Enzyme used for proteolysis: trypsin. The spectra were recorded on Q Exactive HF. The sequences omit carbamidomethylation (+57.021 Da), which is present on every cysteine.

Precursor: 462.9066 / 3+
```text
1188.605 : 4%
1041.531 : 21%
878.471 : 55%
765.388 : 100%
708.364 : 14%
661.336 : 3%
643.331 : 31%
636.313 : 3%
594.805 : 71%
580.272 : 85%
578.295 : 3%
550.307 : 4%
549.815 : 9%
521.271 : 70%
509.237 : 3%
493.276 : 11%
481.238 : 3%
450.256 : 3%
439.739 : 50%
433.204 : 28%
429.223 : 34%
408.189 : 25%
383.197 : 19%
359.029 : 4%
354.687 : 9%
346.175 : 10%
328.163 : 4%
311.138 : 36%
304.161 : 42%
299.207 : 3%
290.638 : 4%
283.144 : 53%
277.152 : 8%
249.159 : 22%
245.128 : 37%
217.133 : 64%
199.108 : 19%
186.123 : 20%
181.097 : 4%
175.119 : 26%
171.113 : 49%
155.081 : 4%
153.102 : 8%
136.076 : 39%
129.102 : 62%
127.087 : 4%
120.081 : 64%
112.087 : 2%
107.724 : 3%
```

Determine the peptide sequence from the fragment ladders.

Given a precursor m/z of 462.9066 and a charge of 3+, the neutral mass equals 1385.698 Da.

Beginning at water plus a proton (19.018), read the y ions from the C-terminus:
y1 175.119: +156.101 = R
y2 304.161: +129.042 = E
y3 433.204: +129.043 = E
y4 580.272: +147.068 = F
y5 708.364: +128.092 = K
y6 765.388: +57.024 = G
y7 878.471: +113.083 = L/I
y8 1041.531: +163.060 = Y
y9 1188.605: +147.074 = F
Interval from the last y ion to the full peptide (MH+): 198.10 = possibly P + T

The b series is read from the N-terminus and starts from a proton (1.007):
b2 199.108: +198.101 = possibly P + T
b3 346.175: +147.067 = F
b4 509.237: +163.062 = Y

Putting the steps together: <198.101>FYLGKFEER. This is not a full sequence. L is written for L/I.

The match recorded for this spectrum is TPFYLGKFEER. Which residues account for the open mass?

198.101 Da is TP, whose residues add up to 198.100.
Total: 1385.698 Da calculated, 1385.698 Da from the precursor.

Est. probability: 99%
Peaks accounted for:
765.388: y6
580.272: y4
594.805: y9^2
521.271: y8^2
217.133: PF-CO internal
120.081: Imm-F
878.471: y7
283.144: FY-CO internal
439.739: y7^2
171.113: a2
304.161: y2
136.076: Imm-Y
245.128: PF internal
311.138: FY internal
429.223: y10^3
643.331: y10^2
433.204: y3
175.119: y1
408.189: PFY internal
249.159: YL-CO internal
1041.531: y8
186.123: GK internal
199.108: b2
383.197: y6^2
708.364: y5
346.175: b3
354.687: y5^2
277.152: YL internal
181.097: b2-H2O
328.163: b3-H2O
290.638: y4^2
1188.605: y9
578.295: PFYLG internal
661.336: b6-H2O
509.237: b4
299.207: LGK internal
112.087: Imm-R-NH3